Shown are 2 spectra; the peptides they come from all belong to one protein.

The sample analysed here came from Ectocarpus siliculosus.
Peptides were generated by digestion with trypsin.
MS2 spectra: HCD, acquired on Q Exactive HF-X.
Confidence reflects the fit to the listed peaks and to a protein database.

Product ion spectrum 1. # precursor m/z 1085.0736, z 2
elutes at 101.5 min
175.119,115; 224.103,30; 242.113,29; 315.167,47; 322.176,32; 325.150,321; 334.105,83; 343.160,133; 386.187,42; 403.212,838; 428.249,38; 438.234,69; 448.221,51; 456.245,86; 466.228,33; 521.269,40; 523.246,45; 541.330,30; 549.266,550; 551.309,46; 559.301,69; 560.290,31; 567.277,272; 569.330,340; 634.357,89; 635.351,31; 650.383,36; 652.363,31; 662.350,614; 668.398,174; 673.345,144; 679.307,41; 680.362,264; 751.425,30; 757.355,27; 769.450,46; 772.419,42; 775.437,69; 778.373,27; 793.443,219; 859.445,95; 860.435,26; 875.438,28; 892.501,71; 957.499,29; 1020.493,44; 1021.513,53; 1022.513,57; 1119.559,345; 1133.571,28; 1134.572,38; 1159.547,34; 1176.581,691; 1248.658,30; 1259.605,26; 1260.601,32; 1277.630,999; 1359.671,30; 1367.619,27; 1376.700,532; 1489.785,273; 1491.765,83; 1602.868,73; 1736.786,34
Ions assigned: y1 (175.119), int PSG-H2O (224.103), int PSG (242.113), b3 (322.176), int PSGT (343.160), y3-NH3 (386.187), y3 (403.212), a5 (438.234), b5-H2O (448.221), int PSGTL (456.245), b5 (466.228), b6-H2O (549.266), y5 (559.301), b6 (567.277), int PSGTLL (569.330), a7 (652.363), b7-H2O (662.350), y6 (673.345), b7 (680.362), y7 (772.419), b8-H2O (775.437), b8 (793.443), y8 (859.445), y9 (1022.513), y10 (1119.559), y11-NH3 (1159.547), y11 (1176.581), y12-NH3 (1260.601), y12 (1277.630), y13-NH3 (1359.671), y13 (1376.700), y14 (1489.785), y15 (1602.868)
Possible sequences:
- (-17.03)-QLPSGTLLVTGPYSVNGVPMR - 99%

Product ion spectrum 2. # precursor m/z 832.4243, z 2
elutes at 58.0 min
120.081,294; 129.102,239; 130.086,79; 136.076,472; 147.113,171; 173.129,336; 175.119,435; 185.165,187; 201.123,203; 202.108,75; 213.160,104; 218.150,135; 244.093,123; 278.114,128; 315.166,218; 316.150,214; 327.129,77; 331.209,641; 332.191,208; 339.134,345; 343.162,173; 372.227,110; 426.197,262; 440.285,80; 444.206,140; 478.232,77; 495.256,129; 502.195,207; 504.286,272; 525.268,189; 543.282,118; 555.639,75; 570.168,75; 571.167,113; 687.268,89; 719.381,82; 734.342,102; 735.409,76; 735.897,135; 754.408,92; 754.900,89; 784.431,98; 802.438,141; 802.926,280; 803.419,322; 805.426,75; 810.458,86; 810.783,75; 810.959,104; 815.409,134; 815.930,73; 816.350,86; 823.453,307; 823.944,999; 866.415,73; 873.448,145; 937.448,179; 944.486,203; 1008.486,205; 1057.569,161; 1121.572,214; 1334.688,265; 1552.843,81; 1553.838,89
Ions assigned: y1-H2O (129.102), y1-NH3 (130.086), y1 (147.113), a2 (173.129), b2 (201.123), int DAG (244.093), b3 (316.150), int VDAG (343.162), b5-H2O (426.197), y4-CH4SO (440.285), b5 (444.206), y4 (504.286), b6-H2O (525.268), b6 (543.282), y6 (719.381), y7 (866.415), y8-CH4SO (873.448), y8 (937.448), y9-CH4SO (944.486), y9 (1008.486), y10-CH4SO (1057.569), y10 (1121.572)
Possible sequences:
- TVDAGVLAAM(+15.99)TNPM(+15.99)LK - 99%

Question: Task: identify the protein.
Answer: 60S ribosomal protein L6 (Esi_0055_0025, D7G468).

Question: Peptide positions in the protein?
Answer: QLPSGTLLVTGPYSVNGVPMR (61-81), TVDAGVLAAMTNPMLK (144-159).

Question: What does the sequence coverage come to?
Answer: Residues covered: 37; residues in the protein: 179; coverage: 21%.